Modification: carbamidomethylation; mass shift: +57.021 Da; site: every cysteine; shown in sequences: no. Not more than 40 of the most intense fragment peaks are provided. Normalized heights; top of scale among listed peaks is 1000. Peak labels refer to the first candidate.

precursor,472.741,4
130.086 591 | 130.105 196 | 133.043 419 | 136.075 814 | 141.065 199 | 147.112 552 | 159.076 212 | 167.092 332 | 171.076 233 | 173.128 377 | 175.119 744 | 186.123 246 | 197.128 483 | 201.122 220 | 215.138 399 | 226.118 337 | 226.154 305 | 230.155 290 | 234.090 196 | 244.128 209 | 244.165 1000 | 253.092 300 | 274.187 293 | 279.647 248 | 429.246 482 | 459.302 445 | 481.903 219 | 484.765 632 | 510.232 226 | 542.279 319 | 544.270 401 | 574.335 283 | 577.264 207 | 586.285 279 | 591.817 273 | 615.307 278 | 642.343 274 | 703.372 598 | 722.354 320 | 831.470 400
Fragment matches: y1-NH3 = 130.086 | y1 = 147.112 | y8^2 = 510.232 | b11^2 = 642.343
Leading candidate: AAQELLKDEERNQESK
Match confidence: 60%
Precursor neutral mass: 1886.935 Da

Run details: The sample analysed here came from Phaeodactylum tricornutum. Conditions of this sample: material: cells. Proteins were proteolysed with trypsin. Acquired on Q Exactive Plus.